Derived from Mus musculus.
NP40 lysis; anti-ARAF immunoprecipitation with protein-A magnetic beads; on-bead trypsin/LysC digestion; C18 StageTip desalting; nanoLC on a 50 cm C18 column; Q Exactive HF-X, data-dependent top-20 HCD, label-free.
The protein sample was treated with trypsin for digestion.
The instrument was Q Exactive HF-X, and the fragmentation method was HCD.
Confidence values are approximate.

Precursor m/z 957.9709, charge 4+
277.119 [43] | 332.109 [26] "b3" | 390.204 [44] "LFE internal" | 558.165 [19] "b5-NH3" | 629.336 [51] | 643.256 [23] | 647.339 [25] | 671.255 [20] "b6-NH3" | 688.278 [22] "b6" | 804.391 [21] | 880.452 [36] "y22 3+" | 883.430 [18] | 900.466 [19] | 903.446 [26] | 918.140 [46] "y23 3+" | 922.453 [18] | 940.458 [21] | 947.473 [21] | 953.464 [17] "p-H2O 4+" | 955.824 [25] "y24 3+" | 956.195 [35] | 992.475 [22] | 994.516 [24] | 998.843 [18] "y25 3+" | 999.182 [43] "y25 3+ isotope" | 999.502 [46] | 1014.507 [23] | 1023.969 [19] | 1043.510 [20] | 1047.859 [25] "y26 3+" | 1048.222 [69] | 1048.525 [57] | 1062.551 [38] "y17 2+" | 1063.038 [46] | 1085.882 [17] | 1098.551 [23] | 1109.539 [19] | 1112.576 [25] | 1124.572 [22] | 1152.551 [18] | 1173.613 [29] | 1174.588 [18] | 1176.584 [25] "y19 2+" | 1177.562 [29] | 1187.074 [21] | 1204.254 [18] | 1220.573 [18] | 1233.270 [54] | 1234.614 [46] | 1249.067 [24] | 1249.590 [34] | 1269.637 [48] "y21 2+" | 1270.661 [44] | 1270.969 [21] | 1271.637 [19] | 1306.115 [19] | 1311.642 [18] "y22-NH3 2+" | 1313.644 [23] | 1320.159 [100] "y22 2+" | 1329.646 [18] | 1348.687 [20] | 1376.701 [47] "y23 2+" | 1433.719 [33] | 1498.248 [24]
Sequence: SDEENLFEIITADEVHYYLQAATSKERTEWIK (0.90)
Calculated monoisotopic mass: 3827.8530 Da
Protein match: Pleckstrin (Plek, Q9JHK5)
Position in protein: 309-340